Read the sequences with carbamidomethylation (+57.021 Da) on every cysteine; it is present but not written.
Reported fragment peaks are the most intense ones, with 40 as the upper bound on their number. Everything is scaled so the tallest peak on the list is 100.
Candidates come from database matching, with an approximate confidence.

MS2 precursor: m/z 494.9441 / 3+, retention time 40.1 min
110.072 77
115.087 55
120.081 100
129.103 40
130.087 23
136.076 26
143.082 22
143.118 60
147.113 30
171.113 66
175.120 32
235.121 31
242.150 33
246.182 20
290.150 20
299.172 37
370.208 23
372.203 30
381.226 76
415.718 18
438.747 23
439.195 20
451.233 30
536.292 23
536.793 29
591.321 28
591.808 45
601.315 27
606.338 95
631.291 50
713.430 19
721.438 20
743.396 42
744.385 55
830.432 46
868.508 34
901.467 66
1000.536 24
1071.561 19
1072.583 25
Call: LGLQAVASHGVQFR - secure
Chemical formula: C66H107N21O18
Theoretical neutral mass: 1481.8103 Da
Mass error: +0.1 ppm
Intensity explained: 60%
Residues whose order the peaks leave open: L1-G2, L3-Q4, G10-F13
Matched peaks:
110.072 77 H immonium
115.087 55 ?
120.081 100 F immonium
129.103 40 ?
130.087 23 ?
136.076 26 ?
143.082 22 ?
143.118 60 a2
147.113 30 ?
171.113 66 b2
175.120 32 y1
235.121 31 ?
242.150 33 internal LQ
246.182 20 ?
290.150 20 ?
299.172 37 internal GLQ
370.208 23 internal GLQA
372.203 30 y6 2+
381.226 76 ?
415.718 18 y7 2+
438.747 23 ?
439.195 20 ?
451.233 30 y8 2+
536.292 23 y10 2+
536.793 29 y10 2+ 13C
591.321 28 y11-H2O 2+
591.808 45 y11-NH3 2+
601.315 27 ?
606.338 95 y5
631.291 50 ?
713.430 19 ?
721.438 20 ?
743.396 42 y6
744.385 55 ?
830.432 46 y7
868.508 34 ?
901.467 66 y8
1000.536 24 y9
1071.561 19 y10
1072.583 25 ?

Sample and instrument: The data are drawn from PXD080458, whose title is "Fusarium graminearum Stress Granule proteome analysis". The material is from Fusarium graminearum. The sample: extract: stress granule-enriched fraction. Proteolytic enzyme: trypsin. Analysis was carried out on Q Exactive.